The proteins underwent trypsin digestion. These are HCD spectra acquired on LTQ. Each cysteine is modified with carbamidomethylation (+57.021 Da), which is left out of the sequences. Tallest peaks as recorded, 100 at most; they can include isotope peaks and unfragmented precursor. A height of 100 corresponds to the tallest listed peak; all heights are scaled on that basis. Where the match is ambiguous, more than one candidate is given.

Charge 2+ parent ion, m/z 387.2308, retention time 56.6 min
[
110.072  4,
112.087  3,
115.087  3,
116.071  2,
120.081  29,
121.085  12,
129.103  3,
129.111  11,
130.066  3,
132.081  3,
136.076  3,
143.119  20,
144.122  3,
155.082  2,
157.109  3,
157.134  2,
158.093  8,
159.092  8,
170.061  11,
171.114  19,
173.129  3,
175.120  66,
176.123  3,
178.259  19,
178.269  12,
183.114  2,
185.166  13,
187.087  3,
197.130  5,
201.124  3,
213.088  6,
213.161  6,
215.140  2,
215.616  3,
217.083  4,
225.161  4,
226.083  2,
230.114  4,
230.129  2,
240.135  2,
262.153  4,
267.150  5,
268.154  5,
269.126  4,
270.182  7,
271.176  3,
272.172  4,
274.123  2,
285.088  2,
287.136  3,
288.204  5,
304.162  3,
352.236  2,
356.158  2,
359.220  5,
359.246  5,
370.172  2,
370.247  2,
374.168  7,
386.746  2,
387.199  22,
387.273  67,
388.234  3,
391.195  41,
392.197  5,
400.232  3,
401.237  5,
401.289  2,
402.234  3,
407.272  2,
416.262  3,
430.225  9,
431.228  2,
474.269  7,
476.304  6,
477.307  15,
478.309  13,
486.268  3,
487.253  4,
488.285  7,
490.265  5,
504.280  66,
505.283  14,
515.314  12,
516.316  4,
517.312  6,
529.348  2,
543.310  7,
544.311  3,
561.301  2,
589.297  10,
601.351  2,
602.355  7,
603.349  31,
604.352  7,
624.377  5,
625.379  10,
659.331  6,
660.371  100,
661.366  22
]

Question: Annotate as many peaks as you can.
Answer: [(175.12, "y1 +R"), (304.16, "y2 +E"), (391.20, "y3 +S"), (504.28, "y4 +L"), (603.35, "y5 +V"), (660.37, "y6 +G"), (171.11, "b2 +LG"), (270.18, "b3 +V"), (157.11, "y1-H2O"), (158.09, "y1-NH3"), (287.14, "y2-NH3"), (374.17, "y3-NH3"), (486.27, "y4-H2O"), (487.25, "y4-NH3"), (143.12, "a2"), (173.13, "internal-LS-CO"), (183.11, "internal-LS-H2O"), (185.17, "internal-VL-CO"), (201.12, "internal-LS"), (213.16, "internal-VL"), (217.08, "internal-SE"), (112.09, "Imm-R-NH3"), (144.12, "a2 iso1"), (176.12, "y1 iso1"), (392.20, "y3 iso1"), (505.28, "y4 iso1"), (604.35, "y5 iso1")]

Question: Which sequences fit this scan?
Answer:
1. LGVLSER - almost certain, 99%

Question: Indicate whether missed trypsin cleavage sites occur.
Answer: No, none.

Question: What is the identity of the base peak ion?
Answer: The signal at m/z 660.371 corresponds to y6, namely the last 6 residues (GVLSER), charge 1+.

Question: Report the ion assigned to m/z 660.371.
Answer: mz=660.371; ion=y6; description=the last 6 residues (GVLSER), charge 1+